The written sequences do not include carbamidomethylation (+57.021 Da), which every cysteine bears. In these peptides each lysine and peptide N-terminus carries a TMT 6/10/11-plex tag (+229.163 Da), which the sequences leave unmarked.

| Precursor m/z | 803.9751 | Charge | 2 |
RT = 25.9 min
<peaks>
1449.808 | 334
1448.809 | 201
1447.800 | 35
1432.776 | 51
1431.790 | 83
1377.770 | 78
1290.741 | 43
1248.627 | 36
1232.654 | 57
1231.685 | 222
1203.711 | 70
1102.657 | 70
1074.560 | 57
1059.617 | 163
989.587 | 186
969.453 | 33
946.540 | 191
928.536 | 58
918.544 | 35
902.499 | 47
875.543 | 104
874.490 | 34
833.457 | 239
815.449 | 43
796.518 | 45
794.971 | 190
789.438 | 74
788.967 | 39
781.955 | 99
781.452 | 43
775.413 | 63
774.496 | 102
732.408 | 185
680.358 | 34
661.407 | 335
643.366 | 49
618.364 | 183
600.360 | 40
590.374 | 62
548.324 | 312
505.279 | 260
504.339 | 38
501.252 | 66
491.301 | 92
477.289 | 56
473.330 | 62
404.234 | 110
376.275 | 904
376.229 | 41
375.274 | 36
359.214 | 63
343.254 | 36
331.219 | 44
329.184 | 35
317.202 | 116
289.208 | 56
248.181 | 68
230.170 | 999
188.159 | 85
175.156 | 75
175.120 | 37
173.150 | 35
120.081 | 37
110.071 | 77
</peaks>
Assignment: SSTINTILGDK (confidence 0.99)
Mods: only the fixed ones | Formula: C64[13C]8H125N15[15N]2O23 | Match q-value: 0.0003 | From protein: Large subunit GTPase 1 homolog (LSG1, Q5ZJD3) | Protein positions: 395-405 | Species: Gallus gallus | Precursor neutral mass: 1605.936 Da
Labelled peaks:
230.17 → whole tag
376.28 → y1+
661.41 → y4+
548.32 → y3+
505.28 → b3+
833.46 → b6+
1231.69 → b10+
946.54 → b7+
794.97 → prec-H2O++
989.59 → y7+
732.41 → b5+
618.36 → b4+
1059.62 → b8+
317.20 → b1+
404.23 → b2+
875.54 → y6+
774.50 → y5+
491.30 → y2+
1102.66 → y8+
1203.71 → y9+
590.37 → a4+
928.54 → b7-H2O+
289.21 → a1+
477.29 → a3+
1290.74 → y10+
815.45 → b6-H2O+
600.36 → b4-H2O+
329.18 → int(TIN)
918.54 → a7+

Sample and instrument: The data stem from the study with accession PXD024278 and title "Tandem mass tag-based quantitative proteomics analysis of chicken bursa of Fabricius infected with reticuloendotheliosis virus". Taxon: Gallus gallus. Bursa ground in liquid nitrogen, TCA/acetone precipitation, SDS lysis, trypsin digestion, TMT labelling and pooling, high-pH reversed-phase fractionation into 6 fractions; nanoLC (EASY-nLC 1000) Q Exactive Plus DDA. Recorded for this sample: strain: specific-pathogen-free chicken; material: bursa of Fabricius; fraction: 8. Digestion: trypsin. Mass spectrometer Q Exactive Plus, fragmentation HCD.